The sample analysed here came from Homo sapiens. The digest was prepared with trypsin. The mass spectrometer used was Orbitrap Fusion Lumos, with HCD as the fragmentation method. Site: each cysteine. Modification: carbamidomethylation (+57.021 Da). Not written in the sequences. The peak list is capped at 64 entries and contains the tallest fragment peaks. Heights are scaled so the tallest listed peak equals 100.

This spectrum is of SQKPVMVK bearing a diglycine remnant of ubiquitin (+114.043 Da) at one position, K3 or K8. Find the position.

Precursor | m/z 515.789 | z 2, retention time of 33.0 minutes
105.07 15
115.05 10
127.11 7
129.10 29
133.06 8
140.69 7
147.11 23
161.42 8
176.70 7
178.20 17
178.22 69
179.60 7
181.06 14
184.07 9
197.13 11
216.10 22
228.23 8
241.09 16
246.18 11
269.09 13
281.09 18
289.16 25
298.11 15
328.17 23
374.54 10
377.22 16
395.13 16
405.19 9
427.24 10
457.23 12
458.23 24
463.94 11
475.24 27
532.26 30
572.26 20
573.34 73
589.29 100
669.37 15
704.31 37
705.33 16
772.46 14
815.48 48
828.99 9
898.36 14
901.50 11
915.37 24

The observation of y1 at 147.11, b3 at 458.23 and y5 at 573.34 is consistent with K3 and inconsistent with K8. The site turns out to be K3: SQK[+114.0429]PVMVK.

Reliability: 99%
Peak assignments: 147.11: y1; 246.18: y2; 377.22: y3; 573.34: y5; 815.48: y6; 216.10: b2; 458.23: b3; 129.10: y1-18; 328.17: PVM internal; 427.24: PVMV internal